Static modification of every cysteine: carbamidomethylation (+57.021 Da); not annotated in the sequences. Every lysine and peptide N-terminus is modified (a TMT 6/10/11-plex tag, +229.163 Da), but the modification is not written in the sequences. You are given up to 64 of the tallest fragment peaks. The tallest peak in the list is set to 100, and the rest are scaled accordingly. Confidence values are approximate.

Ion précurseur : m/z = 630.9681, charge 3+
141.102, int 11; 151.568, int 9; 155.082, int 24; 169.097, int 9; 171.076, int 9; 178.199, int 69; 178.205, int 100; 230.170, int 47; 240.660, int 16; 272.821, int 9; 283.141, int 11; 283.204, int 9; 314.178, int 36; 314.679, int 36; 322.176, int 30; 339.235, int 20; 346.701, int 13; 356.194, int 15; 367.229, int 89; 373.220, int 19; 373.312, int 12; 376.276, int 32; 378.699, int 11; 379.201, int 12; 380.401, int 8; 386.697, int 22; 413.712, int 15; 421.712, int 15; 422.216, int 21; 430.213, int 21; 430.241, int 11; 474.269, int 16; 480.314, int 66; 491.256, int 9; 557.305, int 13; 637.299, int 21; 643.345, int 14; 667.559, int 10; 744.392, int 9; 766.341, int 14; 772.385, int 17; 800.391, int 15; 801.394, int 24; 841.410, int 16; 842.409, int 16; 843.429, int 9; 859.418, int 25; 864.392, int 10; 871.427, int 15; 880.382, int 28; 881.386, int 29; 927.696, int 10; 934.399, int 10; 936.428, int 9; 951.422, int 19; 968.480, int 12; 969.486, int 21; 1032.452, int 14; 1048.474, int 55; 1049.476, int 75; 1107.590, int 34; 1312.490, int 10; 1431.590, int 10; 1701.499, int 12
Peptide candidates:
1. HLM[Oxidation]ESPANEM[Dioxidation]TPTR, probability 90%
Molecular formula: C74[13C]4H128N21[15N]O28S2 | Mass error: +0.5 ppm | Intensity explained: 39% | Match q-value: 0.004 | Protein match: Cytosol aminopeptidase (Lap3, Q9CPY7) | Location: 201-214 | Order not shown by the fragments: P12-R14
Peak assignments:
141.102, int 11 <?>; 151.568, int 9 <?>; 155.082, int 24 <?>; 169.097, int 9 <?>; 171.076, int 9 <?>; 178.199, int 69 <?>; 178.205, int 100 <?>; 230.170, int 47 <intact tag>; 240.660, int 16 <b(2)(2+)>; 272.821, int 9 <?>; 283.141, int 11 <int. PAN>; 283.204, int 9 <?>; 314.178, int 36 <b(3)(2+)>; 314.679, int 36 <?>; 322.176, int 30 <?>; 339.235, int 20 <a(1)>; 346.701, int 13 <?>; 356.194, int 15 <y(3)-17>; 367.229, int 89 <b(1)>; 373.220, int 19 <y(3)>; 373.312, int 12 <?>; 376.276, int 32 <?>; 378.699, int 11 <b(4)(2+)>; 379.201, int 12 <?>; 380.401, int 8 <?>; 386.697, int 22 <?>; 413.712, int 15 <?>; 421.712, int 15 <?>; 422.216, int 21 <b(5)(2+)>; 430.213, int 21 <?>; 430.241, int 11 <?>; 474.269, int 16 <y(4)>; 480.314, int 66 <b(2)>; 491.256, int 9 <?>; 557.305, int 13 <?>; 637.299, int 21 <y(5)>; 643.345, int 14 <?>; 667.559, int 10 <?>; 744.392, int 9 <?>; 766.341, int 14 <y(6)>; 772.385, int 17 <?>; 800.391, int 15 <?>; 801.394, int 24 <?>; 841.410, int 16 <?>; 842.409, int 16 <?>; 843.429, int 9 <b(5)>; 859.418, int 25 <?>; 864.392, int 10 <?>; 871.427, int 15 <?>; 880.382, int 28 <y(7)>; 881.386, int 29 <y(7) 13C>; 927.696, int 10 <?>; 934.399, int 10 <y(8)-17>; 936.428, int 9 <?>; 951.422, int 19 <y(8)>; 968.480, int 12 <?>; 969.486, int 21 <?>; 1032.452, int 14 <?>; 1048.474, int 55 <y(9)>; 1049.476, int 75 <?>; 1107.590, int 34 <?>; 1312.490, int 10 <?>; 1431.590, int 10 <?>; 1701.499, int 12 <?>

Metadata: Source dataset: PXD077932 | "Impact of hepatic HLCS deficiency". Organism of origin: Mus musculus. Experimental condition: run type: fraction series; material: liver; genotype: Hlcs floxed; time: 24 h fasted; tmt mix: eGFP-injected control and iCre-injected Hlcs liver knockout; fraction: 8. Protein digestion was performed with trypsin. Instrument: Orbitrap Fusion Lumos, HCD.